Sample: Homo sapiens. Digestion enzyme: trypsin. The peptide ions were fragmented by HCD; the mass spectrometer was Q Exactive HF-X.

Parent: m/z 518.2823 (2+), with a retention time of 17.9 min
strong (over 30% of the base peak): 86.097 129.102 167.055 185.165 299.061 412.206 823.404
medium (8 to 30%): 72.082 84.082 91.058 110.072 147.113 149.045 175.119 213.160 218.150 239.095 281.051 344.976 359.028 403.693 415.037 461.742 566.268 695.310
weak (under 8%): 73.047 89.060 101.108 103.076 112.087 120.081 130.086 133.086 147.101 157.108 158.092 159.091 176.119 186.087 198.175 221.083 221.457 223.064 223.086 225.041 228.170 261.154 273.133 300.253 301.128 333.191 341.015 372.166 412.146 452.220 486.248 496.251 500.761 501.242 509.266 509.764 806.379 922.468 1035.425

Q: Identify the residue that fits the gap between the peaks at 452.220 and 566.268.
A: For a gap of 114.048, the match is asparagine (N), with residue mass 114.043.

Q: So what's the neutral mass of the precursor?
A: Using (m/z − 1.00728) × 2, the mass is 1034.550 Da.

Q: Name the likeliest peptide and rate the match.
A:
1. LVKENNYR (confidence 0.99)

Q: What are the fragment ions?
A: a2 185.17, y6(2+) 412.21, y6 823.40, imm L/I 86.10, y5 695.31, imm K-NH3 84.08, y1 175.12, y7(2+) 461.74, y6-NH3(2+) 403.69, imm V 72.08, b2 213.16, y4 566.27, precursor-NH3(2+) 509.76, y1-NH3 158.09, imm R-NH3 112.09, imm K 101.11, y7 922.47, y6-NH3 806.38, y1-H2O 157.11, y3 452.22

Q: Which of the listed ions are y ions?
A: y1, y3, y4, y5, y6 and y7.

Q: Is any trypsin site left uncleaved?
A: 1, located after K3.

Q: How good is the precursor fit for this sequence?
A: A theoretical m/z of 518.2827 puts the error at -0.8 ppm.